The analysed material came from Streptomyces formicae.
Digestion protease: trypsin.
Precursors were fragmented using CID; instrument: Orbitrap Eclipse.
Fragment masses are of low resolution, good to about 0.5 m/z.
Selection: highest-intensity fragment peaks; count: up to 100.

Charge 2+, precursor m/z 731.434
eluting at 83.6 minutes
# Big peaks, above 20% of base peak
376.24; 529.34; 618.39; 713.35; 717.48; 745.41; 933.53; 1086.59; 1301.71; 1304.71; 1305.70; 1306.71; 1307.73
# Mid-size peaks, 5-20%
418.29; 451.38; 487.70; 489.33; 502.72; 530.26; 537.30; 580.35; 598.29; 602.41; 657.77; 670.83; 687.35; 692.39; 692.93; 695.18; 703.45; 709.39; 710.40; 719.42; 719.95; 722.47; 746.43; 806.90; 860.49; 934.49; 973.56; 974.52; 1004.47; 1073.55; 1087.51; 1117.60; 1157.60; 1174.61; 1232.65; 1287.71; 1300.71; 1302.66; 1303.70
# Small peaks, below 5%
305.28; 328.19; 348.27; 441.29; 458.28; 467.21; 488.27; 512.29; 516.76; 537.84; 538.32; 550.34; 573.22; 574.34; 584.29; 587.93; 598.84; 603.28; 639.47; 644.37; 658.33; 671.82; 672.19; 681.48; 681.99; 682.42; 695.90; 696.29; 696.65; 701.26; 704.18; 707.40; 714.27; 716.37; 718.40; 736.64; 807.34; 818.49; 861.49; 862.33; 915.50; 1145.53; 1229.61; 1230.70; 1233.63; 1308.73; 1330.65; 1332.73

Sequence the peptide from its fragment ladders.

Precursor (2+) at m/z 731.434: neutral mass 1460.853 Da.

y series, C-terminal end first, starting from the mass of water plus a proton (19.018):
y 458.28: +439.26 = a stretch that the mass alone does not identify
y 529.34: +71.06 = A
y 644.37: +115.03 = D
y 745.41: +101.04 = T
y 860.49: +115.08 = D
y 973.56: +113.07 = L/I
y 1086.59: +113.03 = L/I
Gap between the last y ion and the whole peptide (MH+): 375.27 = A with the terminal +304.21

b ladder from the N-terminus, baseline proton = 1.007:
b1 376.24: +375.23 = A with the terminal +304.21
b2 489.33: +113.09 = L/I
b3 602.41: +113.08 = L/I
b4 717.48: +115.07 = D
b5 818.49: +101.01 = T
b6 933.53: +115.04 = D
b7 1004.47: +70.94 = A
b8 1117.60: +113.13 = L/I
b9 1174.61: +57.01 = G
b10 1287.71: +113.10 = L/I
Subtract the last b ion from the whole peptide (MH+, less water): 156.14 = R

The peptide that matches is (tmtpro)-ALLDTDALGLR, with a calculated mass of 1460.852 Da. Note that the steps do not separate L from I.

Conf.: 0.99
Ion assignments: 328.19 y3-NH3, 348.27 a1, 376.24 b1, 441.29 y4-NH3, 458.28 y4, 489.33 b2, 512.29 y5-NH3, 529.34 y5, 530.26 y5 13C, 602.41 b3, 603.28 b3 13C, 644.37 y6, 717.48 b4, 718.40 b4 13C, 722.47 p-H2O++, 745.41 y7, 746.43 y7 13C, 818.49 b5, 860.49 y8, 861.49 y8 13C, 915.50 b6-H2O, 933.53 b6, 934.49 b6 13C, 973.56 y9, 974.52 y9 13C, 1004.47 b7, 1086.59 y10, 1087.51 y10 13C, 1117.60 b8, 1174.61 b9, 1287.71 b10